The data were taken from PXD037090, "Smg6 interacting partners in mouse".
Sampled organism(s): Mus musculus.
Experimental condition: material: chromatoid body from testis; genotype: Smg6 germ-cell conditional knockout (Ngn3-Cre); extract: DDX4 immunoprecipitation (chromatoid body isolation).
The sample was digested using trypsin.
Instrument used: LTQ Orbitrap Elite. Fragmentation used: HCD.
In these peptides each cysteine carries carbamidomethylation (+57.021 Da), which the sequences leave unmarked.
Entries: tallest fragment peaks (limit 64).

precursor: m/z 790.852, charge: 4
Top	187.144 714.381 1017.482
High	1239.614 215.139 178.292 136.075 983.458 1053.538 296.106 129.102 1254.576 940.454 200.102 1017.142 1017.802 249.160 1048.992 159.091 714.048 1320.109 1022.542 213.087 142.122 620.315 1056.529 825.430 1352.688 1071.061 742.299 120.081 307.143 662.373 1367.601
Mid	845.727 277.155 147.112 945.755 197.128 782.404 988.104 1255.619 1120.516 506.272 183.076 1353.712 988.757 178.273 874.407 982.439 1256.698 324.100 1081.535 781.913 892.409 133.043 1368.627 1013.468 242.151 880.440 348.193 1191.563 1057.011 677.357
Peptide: AQCYMDTEQFEEAVRDYEKVYQTEK
Posterior probability: 0.60
Runners-up: none of these [0.40]
Neutral mass: 3159.379 Da
Ions assigned:
120.081	imm. F
129.102	y1-H2O
133.043	imm. C(cam)
136.075	imm. Y
147.112	y1
183.076	b2-NH3
200.102	b2
1017.482	y16^2
1081.535	y17^2